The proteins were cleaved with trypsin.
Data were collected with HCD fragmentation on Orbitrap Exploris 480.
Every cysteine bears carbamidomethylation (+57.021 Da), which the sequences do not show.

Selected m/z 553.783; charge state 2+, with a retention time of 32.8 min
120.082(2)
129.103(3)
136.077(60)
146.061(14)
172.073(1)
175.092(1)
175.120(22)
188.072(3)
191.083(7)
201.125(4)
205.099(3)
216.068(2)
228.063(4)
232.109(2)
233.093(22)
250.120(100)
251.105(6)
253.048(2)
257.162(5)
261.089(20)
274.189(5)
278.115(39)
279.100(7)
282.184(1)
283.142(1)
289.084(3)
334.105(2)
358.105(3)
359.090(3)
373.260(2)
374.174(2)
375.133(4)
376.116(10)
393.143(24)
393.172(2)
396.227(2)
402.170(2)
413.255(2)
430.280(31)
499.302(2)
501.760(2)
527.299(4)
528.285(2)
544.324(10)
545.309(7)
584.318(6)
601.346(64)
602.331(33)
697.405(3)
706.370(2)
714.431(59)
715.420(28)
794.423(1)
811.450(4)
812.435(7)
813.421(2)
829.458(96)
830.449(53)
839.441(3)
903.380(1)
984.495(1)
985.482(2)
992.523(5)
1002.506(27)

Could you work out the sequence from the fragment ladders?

Precursor neutral mass is 1105.551 Da (m/z 553.783, charge state 2+).

y ions: C-terminus first, starting mass water plus a proton (19.018):
y1 175.120: +156.102 = R
y2 274.189: +99.069 = V
y3 373.260: +99.071 = V
y4 430.280: +57.020 = G
y5 544.324: +114.044 = N
y6 601.346: +57.022 = G
y7 714.431: +113.085 = L/I
y8 829.458: +115.027 = D
y9 992.523: +163.065 = Y
Delta (MH+ - last y): 114.04 = N

b ions: N-terminus first, starting mass one proton (1.007):
b2 278.115: +277.108 = possibly N + Y (order not shown)
b3 393.143: +115.028 = D

The spectrum is assigned to NYDLGNGVVR, calculated mass 1105.552 Da. Caveat: nothing in these steps tells L from I.

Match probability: 99%
Peak assignments: {"136.077": "Y immonium", "172.073": "int. GN", "175.120": "y1", "250.120": "a2", "251.105": "int. YD-CO", "257.162": "y2-NH3", "261.089": "b2-NH3", "274.189": "y2", "278.115": "b2", "279.100": "int. YD", "373.260": "y3", "375.133": "b3-H2O", "376.116": "b3-NH3", "393.143": "b3", "413.255": "y4-NH3", "430.280": "y4", "527.299": "y5-NH3", "544.324": "y5", "584.318": "y6-NH3", "601.346": "y6", "697.405": "y7-NH3", "714.431": "y7", "811.450": "y8-H2O", "812.435": "y8-NH3", "829.458": "y8", "992.523": "y9"}